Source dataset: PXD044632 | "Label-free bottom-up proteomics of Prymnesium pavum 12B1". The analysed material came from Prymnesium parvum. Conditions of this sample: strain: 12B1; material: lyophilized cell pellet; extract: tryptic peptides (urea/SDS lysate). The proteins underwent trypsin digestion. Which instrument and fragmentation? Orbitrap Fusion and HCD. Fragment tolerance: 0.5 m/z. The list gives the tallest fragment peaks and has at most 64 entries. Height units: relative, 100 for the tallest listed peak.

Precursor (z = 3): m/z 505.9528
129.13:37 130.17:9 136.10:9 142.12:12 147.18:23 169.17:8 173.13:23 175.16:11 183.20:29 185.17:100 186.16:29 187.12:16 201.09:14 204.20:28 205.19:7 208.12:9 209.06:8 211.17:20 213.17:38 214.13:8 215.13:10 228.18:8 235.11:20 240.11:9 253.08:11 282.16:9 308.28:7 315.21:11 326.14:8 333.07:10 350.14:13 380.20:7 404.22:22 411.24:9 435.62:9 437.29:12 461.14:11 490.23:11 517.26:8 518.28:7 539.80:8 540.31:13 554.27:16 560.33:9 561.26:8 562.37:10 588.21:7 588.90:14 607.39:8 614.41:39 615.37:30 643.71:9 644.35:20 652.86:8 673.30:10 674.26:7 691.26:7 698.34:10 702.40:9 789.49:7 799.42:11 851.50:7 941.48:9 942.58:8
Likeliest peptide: IVQPHDVLPIAEGK
Posterior probability: 0.99
Not ruled out: none
Modified residues: none; Theoretical neutral mass: 1514.8457 Da; Precursor error: -6.0 ppm; Share of listed intensity explained: 36%; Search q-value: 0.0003; Source protein: TIR domain-containing protein (AB1Y20_014232, A0AB34IFM4); Residues: 267-280; Neutral mass: 1514.837 Da; Residues whose order the peaks leave open: I1-V2, Q3-P4, D6-V7, A11-E12
Fragment assignments: 147.18 [y1]; 204.20 [y2]; 404.22 [y4]; 517.26 [y5]; 614.41 [y6]; 941.48 [y9]; 539.80 [y10 2+]; 435.62 [y12 3+]; 213.17 [b2]; 789.49 [b7]; 129.13 [y1-H2O]; 315.21 [y3-H2O]; 185.17 [a2]